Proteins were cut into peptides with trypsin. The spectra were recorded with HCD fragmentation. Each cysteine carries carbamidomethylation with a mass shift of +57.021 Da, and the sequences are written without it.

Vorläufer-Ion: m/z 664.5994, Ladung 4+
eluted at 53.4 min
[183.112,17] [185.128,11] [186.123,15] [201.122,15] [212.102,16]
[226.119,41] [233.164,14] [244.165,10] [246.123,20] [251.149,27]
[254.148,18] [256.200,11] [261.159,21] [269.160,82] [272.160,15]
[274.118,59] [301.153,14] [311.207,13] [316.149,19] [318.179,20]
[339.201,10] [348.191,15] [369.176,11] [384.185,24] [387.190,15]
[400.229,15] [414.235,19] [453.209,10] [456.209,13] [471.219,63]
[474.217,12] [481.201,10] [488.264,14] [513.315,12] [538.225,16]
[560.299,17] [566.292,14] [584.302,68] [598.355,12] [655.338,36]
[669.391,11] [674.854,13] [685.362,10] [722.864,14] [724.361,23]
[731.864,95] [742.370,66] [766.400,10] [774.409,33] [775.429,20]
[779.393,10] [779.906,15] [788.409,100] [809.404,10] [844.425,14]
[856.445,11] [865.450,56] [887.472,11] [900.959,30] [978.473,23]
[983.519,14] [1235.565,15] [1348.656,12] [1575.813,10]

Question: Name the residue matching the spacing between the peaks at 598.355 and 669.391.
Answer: The separation is 71.036, consistent with alanine (A) at residue mass 71.037.

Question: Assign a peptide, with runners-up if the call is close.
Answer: KVADALANAAGHLDDLPGALSALSDLH
Confidence: 0.99

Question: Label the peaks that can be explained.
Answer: internal-LS-H2O 183.112; internal-AL 185.128; internal-LS 201.122; internal-PGA 226.119; y2-H2O 251.149; internal-ALS-H2O 254.148; y2 269.160; internal-ALS 272.160; internal-LSD 316.149; internal-LPGA 339.201; y3 384.185; b4 414.235; y4-H2O 453.209; y4 471.219; internal-HLDD 481.201; b12++ 560.299; y5-H2O 566.292; y5 584.302; b6 598.355; y6 655.338; b7 669.391; b15-H2O++ 722.864; b15++ 731.864; y7 742.370; b8-NH3 766.400; b16-H2O++ 779.393; b16++ 788.409; b18-H2O++ 856.445; b18++ 865.450; b19++ 900.959; y10 983.519; b16 1575.813

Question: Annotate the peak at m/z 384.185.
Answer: Identity of m/z 384.185: y3 - the last 3 residues (DLH), charge 1+.

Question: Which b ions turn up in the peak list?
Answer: b4, b6, b7, b12, b15, b16, b18 and b19.

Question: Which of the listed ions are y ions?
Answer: y2, y3, y4, y5, y6, y7 and y10.